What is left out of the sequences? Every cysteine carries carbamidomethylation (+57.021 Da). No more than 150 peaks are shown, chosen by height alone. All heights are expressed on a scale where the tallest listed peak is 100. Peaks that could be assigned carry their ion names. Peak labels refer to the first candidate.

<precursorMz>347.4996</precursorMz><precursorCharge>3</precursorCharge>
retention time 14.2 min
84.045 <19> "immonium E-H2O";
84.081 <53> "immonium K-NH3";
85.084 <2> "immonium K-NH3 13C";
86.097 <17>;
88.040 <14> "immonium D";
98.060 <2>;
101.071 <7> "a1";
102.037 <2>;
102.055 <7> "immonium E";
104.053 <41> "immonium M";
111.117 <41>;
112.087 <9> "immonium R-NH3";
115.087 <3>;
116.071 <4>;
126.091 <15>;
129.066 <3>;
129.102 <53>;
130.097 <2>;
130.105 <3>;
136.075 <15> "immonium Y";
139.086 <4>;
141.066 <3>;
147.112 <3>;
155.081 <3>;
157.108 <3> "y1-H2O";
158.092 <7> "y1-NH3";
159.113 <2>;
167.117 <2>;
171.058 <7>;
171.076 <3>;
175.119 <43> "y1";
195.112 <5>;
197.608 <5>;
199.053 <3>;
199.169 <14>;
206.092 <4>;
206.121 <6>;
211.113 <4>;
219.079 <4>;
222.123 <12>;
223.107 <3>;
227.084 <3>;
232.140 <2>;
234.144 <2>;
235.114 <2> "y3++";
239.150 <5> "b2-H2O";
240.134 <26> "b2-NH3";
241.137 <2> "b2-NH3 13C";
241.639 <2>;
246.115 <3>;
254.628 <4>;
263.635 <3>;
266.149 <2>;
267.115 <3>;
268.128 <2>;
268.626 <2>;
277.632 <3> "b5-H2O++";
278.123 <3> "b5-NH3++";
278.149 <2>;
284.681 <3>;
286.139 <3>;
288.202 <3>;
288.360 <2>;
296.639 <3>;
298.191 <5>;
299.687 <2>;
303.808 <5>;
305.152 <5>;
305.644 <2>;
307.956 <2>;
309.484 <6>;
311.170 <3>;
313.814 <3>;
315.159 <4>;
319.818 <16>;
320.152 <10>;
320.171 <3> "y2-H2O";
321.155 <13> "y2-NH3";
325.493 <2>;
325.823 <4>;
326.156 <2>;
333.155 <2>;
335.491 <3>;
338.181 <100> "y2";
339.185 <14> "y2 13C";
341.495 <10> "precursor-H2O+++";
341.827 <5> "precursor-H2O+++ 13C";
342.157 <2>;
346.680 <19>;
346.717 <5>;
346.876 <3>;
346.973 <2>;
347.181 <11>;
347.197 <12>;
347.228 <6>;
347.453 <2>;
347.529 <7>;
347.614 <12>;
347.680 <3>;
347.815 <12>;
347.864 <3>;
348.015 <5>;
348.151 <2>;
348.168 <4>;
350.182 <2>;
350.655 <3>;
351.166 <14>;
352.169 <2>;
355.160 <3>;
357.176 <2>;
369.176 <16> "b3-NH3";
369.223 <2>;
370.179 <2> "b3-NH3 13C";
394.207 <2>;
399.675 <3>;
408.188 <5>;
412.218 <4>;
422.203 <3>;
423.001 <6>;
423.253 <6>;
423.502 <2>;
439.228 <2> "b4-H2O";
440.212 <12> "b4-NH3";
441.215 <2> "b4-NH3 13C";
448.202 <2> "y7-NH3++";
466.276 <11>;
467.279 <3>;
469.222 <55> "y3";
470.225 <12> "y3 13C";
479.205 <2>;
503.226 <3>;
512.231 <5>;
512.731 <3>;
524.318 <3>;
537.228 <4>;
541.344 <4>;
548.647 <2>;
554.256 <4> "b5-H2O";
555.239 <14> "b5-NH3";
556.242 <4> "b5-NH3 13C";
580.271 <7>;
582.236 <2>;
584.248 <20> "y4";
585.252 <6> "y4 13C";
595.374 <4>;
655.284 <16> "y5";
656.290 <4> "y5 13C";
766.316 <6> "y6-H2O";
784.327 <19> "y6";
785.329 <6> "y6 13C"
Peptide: QKEADMYR (confidence 0.99)
Molecular formula: C43H69N13O15S | Theoretical neutral mass: 1039.4757 Da | Intensity explained: 51% | Source protein: Serine/threonine-protein kinase RIO1 (RIOK1, Q9BRS2) | Species: Homo sapiens | Measured neutral mass: 1039.477 Da | Residues whose order the peaks leave open: Q1-K2

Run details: The sample was taken from Homo sapiens. The proteins underwent trypsin digestion. Dissociation method: HCD.